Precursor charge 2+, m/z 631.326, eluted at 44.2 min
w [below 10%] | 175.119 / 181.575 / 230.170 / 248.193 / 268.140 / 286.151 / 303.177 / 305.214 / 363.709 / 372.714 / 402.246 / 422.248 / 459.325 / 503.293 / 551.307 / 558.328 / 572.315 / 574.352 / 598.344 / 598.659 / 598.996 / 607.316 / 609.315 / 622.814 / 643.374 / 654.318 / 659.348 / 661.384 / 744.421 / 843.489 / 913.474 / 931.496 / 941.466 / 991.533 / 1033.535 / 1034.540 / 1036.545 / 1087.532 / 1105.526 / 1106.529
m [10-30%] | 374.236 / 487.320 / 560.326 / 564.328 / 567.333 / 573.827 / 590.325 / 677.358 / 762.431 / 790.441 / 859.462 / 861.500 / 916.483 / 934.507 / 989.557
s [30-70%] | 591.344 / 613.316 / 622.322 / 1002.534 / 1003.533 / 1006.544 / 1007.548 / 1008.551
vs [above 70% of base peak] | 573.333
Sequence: (+304.21)-S(+79.97)ISSTVQR
Probability correct: 99%
Lower-ranked matches: none in contention
Modifications: a TMTpro tag on the N-terminus and phosphorylation on S1
Calculated mass: 1260.6400 Da
Share of listed intensity explained: 28%
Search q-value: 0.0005
Organism: Mus musculus
Stretches of unproven order: none
Fragment annotation: 622.32 [p-H2O++], 790.44 [y7], 989.56 [b7-H3PO4], 861.50 [b6-H3PO4], 677.36 [y6], 487.32 [b2-H3PO4], 762.43 [b5-H3PO4], 590.33 [y5], 503.29 [y4], 286.15 [y2-NH3], 574.35 [b3-H3PO4], 654.32 [b3-H2O], 622.81 [p-NH3++], 1087.53 [b7], 402.25 [y3], 661.38 [b4-H3PO4], 941.47 [b6-H2O], 305.21 [intact tag], 175.12 [y1], 303.18 [y2], 659.35 [y6-H2O], 572.32 [y5-H2O]

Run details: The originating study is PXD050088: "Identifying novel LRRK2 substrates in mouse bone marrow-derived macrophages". The sample is from Mus musculus. The sample: material: bone marrow-derived macrophages. The enzyme used for digestion was trypsin. The fragmentation method was CID, and the measurements were made on Orbitrap Eclipse.